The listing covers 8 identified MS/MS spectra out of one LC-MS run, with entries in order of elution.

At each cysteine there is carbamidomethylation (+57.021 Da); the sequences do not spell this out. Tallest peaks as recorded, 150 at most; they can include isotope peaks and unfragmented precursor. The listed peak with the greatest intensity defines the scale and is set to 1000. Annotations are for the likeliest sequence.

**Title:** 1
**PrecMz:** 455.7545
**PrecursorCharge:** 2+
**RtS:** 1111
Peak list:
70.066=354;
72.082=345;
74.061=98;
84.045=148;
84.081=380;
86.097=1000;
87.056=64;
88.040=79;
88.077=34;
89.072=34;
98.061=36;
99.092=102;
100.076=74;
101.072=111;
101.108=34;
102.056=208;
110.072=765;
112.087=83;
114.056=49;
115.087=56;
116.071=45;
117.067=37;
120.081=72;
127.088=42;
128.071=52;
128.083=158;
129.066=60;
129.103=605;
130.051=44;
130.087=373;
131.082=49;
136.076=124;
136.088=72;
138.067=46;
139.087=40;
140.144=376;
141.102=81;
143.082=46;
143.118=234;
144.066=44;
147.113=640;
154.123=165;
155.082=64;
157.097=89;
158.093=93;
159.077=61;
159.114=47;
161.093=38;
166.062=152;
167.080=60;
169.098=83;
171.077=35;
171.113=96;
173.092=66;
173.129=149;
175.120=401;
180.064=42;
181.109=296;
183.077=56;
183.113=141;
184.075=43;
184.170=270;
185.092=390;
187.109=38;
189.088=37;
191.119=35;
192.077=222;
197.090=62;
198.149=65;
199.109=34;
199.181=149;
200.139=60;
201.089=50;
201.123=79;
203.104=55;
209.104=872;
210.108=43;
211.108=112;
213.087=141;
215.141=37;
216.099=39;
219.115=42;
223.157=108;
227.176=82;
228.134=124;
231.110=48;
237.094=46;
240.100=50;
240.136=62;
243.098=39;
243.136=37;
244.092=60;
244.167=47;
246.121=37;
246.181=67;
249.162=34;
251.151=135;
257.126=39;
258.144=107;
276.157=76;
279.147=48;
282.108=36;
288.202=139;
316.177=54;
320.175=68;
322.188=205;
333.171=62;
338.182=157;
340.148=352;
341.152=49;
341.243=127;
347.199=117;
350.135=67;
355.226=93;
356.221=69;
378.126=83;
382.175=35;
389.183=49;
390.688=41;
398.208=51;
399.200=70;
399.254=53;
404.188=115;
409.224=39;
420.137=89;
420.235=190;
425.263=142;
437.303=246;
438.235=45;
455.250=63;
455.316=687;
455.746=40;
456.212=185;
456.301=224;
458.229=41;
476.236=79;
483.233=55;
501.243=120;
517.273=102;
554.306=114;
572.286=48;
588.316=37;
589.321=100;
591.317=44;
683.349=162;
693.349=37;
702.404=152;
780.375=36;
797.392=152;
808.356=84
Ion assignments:
  147.113 y1 +K
  276.157 y2 +E
  476.236 y4 +EA
  589.321 y5 +I
  702.404 y6 +I
  420.235 y7++ +H
  209.104 b2 +AH
  322.188 b3 +I
  129.103 y1-H2O
  130.087 y1-NH3
  258.144 y2-H2O
  458.229 y4-H2O
  181.109 a2
  356.221 internal IIE
  84.045 E-H2O immonium
  84.081 K-NH3 immonium
  86.097 L/I immonium
  101.108 K immonium
  102.056 E immonium
  110.072 H immonium
  210.108 b2 iso1
First choice: AHIIEAEK, near certain, 99%
Error: +2.7 ppm
Species: Caenorhabditis elegans

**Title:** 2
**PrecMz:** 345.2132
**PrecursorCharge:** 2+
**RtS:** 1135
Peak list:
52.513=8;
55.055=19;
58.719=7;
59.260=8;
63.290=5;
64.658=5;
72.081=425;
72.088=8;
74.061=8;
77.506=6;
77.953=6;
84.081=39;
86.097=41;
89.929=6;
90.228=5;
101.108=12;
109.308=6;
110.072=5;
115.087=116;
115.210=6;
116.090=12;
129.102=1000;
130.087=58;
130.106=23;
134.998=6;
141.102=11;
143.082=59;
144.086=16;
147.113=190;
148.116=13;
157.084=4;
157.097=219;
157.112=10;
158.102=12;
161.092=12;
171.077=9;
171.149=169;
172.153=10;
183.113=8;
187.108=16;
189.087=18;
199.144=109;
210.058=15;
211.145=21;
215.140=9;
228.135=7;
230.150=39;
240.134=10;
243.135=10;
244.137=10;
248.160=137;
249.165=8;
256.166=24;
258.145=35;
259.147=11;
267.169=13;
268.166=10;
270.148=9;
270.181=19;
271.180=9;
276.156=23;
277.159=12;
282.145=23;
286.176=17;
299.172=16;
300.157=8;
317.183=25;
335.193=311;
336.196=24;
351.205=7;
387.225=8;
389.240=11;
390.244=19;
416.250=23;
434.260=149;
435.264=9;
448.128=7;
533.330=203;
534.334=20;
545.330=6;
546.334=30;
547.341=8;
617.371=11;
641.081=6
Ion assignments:
  147.113 y1 +K
  248.160 y2 +T
  335.193 y3 +S
  434.260 y4 +V
  533.330 y5 +V
  267.169 y5++
  157.097 b2 +GV
  256.166 b3 +V
  130.087 y1-NH3
  230.150 y2-H2O
  317.183 y3-H2O
  416.250 y4-H2O
  129.102 a2
  161.092 internal ST-CO
  171.077 internal ST-H2O
  171.149 internal VV-CO
  187.108 internal VS
  189.087 internal ST
  199.144 internal VV
  268.166 internal VVS-H2O
  286.176 internal VVS
  387.225 internal VVST
  72.081 V immonium
  74.061 T immonium
  84.081 K-NH3 immonium
  101.108 K immonium
  130.106 a2 iso1
  148.116 y1 iso1
  158.102 b2 iso1
  172.153 internal VV-CO iso1
  249.165 y2 iso1
  336.196 y3 iso1
  435.264 y4 iso1
  534.334 y5 iso1
First choice: GVVVSTK, near certain, 98%
Error: -0.1 ppm
Species: Caenorhabditis elegans

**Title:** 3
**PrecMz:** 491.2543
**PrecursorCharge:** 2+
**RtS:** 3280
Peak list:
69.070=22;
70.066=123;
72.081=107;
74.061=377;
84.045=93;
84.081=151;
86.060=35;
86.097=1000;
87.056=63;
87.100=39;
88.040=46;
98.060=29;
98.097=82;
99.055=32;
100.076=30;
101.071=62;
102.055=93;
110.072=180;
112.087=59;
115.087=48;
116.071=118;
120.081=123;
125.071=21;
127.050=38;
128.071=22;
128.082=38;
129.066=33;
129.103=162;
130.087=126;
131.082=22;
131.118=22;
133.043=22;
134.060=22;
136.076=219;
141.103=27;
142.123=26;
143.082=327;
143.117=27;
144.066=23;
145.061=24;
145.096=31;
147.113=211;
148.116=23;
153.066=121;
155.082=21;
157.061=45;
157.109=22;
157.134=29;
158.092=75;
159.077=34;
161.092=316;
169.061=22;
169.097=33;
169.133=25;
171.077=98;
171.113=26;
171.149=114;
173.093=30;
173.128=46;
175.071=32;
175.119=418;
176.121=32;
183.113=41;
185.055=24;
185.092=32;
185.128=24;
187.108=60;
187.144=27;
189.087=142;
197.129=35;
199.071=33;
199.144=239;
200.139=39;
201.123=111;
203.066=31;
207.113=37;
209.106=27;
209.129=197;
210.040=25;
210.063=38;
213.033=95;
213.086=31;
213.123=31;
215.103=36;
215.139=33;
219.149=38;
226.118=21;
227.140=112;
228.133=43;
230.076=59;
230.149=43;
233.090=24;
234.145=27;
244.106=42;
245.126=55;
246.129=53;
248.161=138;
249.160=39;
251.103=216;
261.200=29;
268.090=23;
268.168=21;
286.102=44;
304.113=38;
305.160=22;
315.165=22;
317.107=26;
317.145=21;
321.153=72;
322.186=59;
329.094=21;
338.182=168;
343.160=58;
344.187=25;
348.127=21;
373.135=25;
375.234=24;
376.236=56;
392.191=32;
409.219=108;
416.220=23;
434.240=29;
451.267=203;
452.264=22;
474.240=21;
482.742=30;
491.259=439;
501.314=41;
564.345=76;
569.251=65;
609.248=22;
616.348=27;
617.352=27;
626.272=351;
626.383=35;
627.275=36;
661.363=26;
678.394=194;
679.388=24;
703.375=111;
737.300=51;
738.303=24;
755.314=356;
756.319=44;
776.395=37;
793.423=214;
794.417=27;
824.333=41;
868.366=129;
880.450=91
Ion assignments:
  175.119 y1 +R
  338.182 y2 +Y
  451.267 y3 +L
  564.345 y4 +L
  678.394 y5 +N
  793.423 y6 +D
  880.450 y7 +S
  189.087 b2 +TS
  304.113 b3 +D
  157.109 y1-H2O
  158.092 y1-NH3
  321.153 y2-NH3
  434.240 y3-NH3
  661.363 y5-NH3
  776.395 y6-NH3
  171.077 b2-H2O
  286.102 b3-H2O
  74.061 a1
  161.092 a2
  482.742 precursor-NH3++
  317.107 internal SDN
  343.160 internal DNL
  86.097 L/I immonium
  87.056 N immonium
  88.040 D immonium
  112.087 R-NH3 immonium
  136.076 Y immonium
  87.100 L/I immonium iso1
  176.121 y1 iso1
First choice: TSDNLLYR, near certain, 99%
Error: +1.4 ppm

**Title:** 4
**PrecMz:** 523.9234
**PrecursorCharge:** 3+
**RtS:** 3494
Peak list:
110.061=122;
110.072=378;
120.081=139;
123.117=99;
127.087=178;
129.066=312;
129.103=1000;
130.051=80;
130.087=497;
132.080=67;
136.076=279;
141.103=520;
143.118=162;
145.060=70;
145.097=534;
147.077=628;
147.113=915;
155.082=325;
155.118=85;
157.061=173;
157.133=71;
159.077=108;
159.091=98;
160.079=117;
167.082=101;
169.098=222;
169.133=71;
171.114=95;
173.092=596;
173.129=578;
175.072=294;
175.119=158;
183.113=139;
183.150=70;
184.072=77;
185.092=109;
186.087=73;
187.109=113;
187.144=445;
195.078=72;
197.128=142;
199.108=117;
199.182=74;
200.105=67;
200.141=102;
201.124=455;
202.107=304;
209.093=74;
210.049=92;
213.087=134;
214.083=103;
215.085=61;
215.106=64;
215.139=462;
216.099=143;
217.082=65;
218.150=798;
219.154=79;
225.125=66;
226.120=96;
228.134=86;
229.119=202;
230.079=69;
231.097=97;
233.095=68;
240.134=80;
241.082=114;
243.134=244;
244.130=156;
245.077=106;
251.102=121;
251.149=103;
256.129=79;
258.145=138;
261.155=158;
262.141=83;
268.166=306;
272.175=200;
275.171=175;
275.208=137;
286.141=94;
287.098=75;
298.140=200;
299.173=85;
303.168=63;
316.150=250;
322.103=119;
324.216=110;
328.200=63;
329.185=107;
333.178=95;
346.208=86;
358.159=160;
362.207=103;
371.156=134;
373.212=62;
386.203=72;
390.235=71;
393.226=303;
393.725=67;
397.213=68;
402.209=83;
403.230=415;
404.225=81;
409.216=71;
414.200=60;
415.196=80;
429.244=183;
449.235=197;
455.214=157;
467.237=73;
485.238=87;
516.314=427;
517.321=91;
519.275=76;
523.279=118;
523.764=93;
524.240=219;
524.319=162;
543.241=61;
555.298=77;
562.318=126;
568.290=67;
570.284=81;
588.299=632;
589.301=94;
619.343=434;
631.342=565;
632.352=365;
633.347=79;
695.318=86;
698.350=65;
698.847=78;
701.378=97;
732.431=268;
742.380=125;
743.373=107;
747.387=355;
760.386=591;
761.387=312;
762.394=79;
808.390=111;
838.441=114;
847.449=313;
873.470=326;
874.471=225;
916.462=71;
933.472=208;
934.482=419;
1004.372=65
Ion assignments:
  147.113 y1 +K
  218.150 y2 +A
  333.178 y3 +D
  588.299 y6 +PSA
  701.378 y7 +I
  838.441 y8 +H
  555.298 y11++ +GTI
  698.350 y15++
  175.072 b2 +SS
  129.103 y1-H2O
  130.087 y1-NH3
  200.141 y2-H2O
  201.124 y2-NH3
  316.150 y3-NH3
  386.203 y4-H2O
  570.284 y6-H2O
  286.141 y6-NH3++
  157.061 b2-H2O
  214.083 b3-H2O
  147.077 a2
  230.079 internal GGD
  256.129 internal PSA
  287.098 internal GGGD
  371.156 internal PSAD
  110.072 H immonium
  219.154 y2 iso1
  589.301 y6 iso1
  698.847 y15++ iso1
First choice: SSGGGDGTIHIPSADAK, very likely, 90%
Error: +3.4 ppm
Species: Caenorhabditis elegans
Looks chimeric with: LSDLGLSSQK, 2+, precursor 524.29. Ions: y2 275.171, y3 362.207, y4 449.235, y5 562.318, y6 619.343, y7 732.431, y8 847.449, y9 934.482

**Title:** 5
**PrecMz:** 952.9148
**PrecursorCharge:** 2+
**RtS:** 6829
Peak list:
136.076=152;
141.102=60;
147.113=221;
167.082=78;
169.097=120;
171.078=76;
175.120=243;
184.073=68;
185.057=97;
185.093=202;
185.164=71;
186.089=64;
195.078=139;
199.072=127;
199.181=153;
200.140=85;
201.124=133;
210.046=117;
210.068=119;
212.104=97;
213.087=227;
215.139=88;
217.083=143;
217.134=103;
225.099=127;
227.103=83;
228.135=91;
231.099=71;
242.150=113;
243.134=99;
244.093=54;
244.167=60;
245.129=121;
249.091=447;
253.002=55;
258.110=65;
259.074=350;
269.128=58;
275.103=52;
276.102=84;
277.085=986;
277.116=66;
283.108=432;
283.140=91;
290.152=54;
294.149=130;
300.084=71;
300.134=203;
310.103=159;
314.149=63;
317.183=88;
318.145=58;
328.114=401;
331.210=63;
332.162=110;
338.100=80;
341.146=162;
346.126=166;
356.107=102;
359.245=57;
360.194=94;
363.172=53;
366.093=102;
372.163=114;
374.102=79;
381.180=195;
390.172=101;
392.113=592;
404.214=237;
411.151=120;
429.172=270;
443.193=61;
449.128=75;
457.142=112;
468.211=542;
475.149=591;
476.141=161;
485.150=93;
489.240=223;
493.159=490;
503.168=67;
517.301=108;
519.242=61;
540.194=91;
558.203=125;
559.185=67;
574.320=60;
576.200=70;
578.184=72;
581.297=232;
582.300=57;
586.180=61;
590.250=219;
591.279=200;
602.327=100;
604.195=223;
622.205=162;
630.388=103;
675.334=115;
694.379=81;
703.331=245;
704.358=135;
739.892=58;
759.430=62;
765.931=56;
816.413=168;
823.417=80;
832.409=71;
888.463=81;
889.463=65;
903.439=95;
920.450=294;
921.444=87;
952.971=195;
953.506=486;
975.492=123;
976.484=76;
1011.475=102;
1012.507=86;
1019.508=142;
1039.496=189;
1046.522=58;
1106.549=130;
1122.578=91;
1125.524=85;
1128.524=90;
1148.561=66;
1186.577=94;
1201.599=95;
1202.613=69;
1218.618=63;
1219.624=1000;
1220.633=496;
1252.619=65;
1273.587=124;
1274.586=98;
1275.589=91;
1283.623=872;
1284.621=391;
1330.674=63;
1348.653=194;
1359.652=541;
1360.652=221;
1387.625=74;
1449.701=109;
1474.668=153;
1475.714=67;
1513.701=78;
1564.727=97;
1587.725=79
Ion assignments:
  147.113 y1 +K
  294.149 y2 +M(+15.99)
  381.180 y3 +S
  468.211 y4 +S
  581.297 y5 +L
  694.379 y6 +L
  823.417 y7 +E
  1039.496 y9 +SE
  1186.577 y10 +F
  1283.623 y11 +P
  1513.701 y13 +TE
  277.085 b2 +M(+15.99)E
  392.113 b3 +D
  493.159 b4 +T
  622.205 b5 +E
  277.116 y2-NH3
  317.183 y3-CH4SO
  363.172 y3-H2O
  404.214 y4-CH4SO
  517.301 y5-CH4SO
  759.430 y7-CH4SO
  888.463 y8-CH4SO
  1219.624 y11-CH4SO
  213.087 b2-CH4SO
  259.074 b2-H2O
  328.114 b3-CH4SO
  374.102 b3-H2O
  475.149 b4-H2O
  558.203 b5-CH4SO
  604.195 b5-H2O
  249.091 a2
  314.149 internal PFS-H2O
  332.162 internal PFS
  346.126 internal EDT
  590.250 internal PFSEE
  703.331 internal PFSEEL
  582.300 y5 iso1
  889.463 y8-CH4SO iso1
  1220.633 y11-CH4SO iso1
  1284.621 y11 iso1
First choice: M(+15.99)EDTEPFSEELLSSM(+15.99)K, near certain, 99%
Error: +4.4 ppm
Species: Caenorhabditis elegans

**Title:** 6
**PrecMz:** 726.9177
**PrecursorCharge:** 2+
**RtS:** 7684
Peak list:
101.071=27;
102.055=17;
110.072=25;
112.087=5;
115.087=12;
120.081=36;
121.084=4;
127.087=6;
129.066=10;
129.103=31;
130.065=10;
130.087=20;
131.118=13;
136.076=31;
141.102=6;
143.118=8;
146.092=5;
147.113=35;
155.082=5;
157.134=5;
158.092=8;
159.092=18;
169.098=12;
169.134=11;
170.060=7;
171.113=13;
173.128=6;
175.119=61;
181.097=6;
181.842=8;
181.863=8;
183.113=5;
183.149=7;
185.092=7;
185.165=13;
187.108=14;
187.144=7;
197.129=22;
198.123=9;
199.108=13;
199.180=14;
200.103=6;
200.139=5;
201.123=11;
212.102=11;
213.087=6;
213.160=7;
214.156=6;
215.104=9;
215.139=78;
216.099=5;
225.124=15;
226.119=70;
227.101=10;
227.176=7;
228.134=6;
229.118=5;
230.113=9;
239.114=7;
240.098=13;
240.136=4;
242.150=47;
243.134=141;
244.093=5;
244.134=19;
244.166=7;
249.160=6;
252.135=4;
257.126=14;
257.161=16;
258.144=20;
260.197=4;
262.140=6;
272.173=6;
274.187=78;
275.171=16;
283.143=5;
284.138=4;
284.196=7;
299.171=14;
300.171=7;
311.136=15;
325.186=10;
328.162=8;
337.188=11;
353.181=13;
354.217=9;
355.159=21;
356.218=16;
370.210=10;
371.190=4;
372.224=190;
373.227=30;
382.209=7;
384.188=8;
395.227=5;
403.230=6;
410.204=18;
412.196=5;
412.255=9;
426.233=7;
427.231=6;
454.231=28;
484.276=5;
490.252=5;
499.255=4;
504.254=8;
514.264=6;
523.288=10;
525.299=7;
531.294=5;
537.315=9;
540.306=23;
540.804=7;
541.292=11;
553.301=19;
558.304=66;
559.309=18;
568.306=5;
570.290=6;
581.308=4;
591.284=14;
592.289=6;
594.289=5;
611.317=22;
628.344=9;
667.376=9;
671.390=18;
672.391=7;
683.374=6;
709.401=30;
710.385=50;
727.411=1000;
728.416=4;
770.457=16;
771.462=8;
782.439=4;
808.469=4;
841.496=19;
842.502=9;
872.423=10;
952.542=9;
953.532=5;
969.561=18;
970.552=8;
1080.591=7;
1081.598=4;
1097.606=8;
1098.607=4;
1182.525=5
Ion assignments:
  147.113 y1 +K
  275.171 y2 +Q
  372.224 y3 +P
  558.304 y4 +W
  671.390 y5 +I
  770.457 y6 +V
  841.496 y7 +A
  969.561 y8 +Q
  1097.606 y9 +Q
  243.134 b2 +LE
  356.218 b3 +I
  484.276 b4 +Q
  683.374 b6 +QA
  782.439 b7 +V
  129.103 y1-H2O
  130.087 y1-NH3
  257.161 y2-H2O
  258.144 y2-NH3
  354.217 y3-H2O
  1080.591 y9-NH3
  225.124 b2-H2O
  215.139 a2
  284.196 internal AVI
  299.171 internal QAV
  328.162 internal QQA
  370.210 internal IQQ
  412.196 internal WPQ
  412.255 internal QAVI
  427.231 internal QQAV
  499.255 internal EIQQ
  101.071 Q immonium
  102.055 E immonium
  159.092 W immonium
  373.227 y3 iso1
  559.309 y4 iso1
  672.391 y5 iso1
  771.462 y6 iso1
  842.502 y7 iso1
  1081.598 y9-NH3 iso1
  1098.607 y9 iso1
First choice: LEIQQAVIWPQK, near certain, 99%
Error: +5.0 ppm
Species: Caenorhabditis elegans

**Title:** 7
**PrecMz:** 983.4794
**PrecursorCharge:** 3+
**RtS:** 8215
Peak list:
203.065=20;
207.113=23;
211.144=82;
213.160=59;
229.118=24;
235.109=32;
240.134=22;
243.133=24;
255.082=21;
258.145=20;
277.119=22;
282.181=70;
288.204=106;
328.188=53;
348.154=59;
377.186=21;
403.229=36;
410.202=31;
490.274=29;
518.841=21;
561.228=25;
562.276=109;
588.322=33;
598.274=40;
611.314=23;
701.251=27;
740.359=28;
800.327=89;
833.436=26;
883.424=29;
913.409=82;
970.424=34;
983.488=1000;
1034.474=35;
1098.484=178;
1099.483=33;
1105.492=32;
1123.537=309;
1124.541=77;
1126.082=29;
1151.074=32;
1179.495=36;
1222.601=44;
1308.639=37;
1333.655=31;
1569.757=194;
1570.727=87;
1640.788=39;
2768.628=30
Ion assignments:
  740.359 y6
  1123.537 y10
  562.276 y10++
  1222.601 y11 +V
  1569.757 y14 +PSY
  1640.788 y15 +A
  701.251 b6
  800.327 b7 +V
  913.409 b8 +L
  970.424 b9 +G
  1098.484 b10 +Q
  598.274 b11++ +P
  1308.639 b12 +I
  203.065 internal SD
  211.144 internal PI
  213.160 internal VL
  282.181 internal PIA
  328.188 internal DVL
  348.154 internal PSY
  1099.483 b10 iso1
  1124.541 y10 iso1
First choice: M(+15.99)DHVSDVLGQPIAPSYVPGTQSLYSDR, very likely, 90%
Error: +4.8 ppm
Species: Caenorhabditis elegans

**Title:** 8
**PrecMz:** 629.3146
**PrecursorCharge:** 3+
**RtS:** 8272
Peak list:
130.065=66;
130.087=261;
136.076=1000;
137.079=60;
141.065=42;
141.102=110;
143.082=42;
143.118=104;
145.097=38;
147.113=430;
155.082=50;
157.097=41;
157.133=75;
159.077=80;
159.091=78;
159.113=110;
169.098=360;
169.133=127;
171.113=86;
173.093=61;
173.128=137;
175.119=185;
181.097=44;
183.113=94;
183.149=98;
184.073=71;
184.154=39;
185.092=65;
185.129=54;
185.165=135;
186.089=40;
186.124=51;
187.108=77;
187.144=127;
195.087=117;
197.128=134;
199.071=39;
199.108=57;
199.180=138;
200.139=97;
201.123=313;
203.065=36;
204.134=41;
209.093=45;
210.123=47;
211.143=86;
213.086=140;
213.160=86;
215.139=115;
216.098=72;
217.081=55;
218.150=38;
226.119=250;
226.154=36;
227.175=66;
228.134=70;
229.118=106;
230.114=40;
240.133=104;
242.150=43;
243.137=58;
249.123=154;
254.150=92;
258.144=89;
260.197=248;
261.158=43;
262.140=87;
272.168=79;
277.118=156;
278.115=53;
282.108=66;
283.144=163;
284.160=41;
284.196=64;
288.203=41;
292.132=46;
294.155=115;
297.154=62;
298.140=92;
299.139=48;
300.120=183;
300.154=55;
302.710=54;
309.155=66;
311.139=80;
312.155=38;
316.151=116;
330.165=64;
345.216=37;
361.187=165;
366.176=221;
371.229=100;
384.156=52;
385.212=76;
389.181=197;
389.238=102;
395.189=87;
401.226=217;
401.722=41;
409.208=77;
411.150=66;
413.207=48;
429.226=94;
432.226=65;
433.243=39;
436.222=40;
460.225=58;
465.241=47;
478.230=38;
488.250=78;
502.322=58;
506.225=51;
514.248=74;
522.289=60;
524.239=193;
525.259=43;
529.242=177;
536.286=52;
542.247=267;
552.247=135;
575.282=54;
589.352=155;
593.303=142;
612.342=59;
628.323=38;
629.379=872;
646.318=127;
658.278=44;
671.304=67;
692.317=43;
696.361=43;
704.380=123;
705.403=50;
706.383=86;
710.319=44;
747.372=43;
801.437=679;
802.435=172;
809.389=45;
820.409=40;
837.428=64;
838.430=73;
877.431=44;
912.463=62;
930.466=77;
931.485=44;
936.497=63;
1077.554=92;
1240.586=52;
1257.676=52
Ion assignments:
  147.113 y1 +K
  260.197 y2 +I
  389.238 y3 +E
  502.322 y4 +I
  589.352 y5 +S
  704.380 y6 +D
  801.437 y7 +P
  401.226 y7++
  930.466 y8 +E
  1077.554 y9 +F
  1240.586 y10 +Y
  187.108 b2 +VS
  258.144 b3 +A
  646.318 b7
  809.389 b8 +Y
  130.087 y1-NH3
  371.229 y3-H2O
  912.463 y8-H2O
  169.098 b2-H2O
  240.133 b3-H2O
  465.241 b6-H2O
  159.113 a2
  226.119 internal PAG
  282.108 internal PDS-H2O
  297.154 internal APAG
  298.140 internal DSI-H2O
  300.120 internal PDS
  312.155 internal SIE-H2O
  316.151 internal DSI
  330.165 internal SIE
  384.156 internal GYY
  389.181 internal PAGY
  542.247 internal PDSIE
  552.247 internal PAGYY
  136.076 Y immonium
  137.079 Y immonium iso1
  802.435 y7 iso1
First choice: VSAPAGYYFEPDSIEIK, near certain, 99%
Error: +3.9 ppm
Species: Caenorhabditis elegans

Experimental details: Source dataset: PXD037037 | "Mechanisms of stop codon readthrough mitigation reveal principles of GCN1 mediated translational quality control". The study covers Caenorhabditis elegans and Homo sapiens. The proteins had been digested by trypsin. Setup: Q Exactive HF, HCD.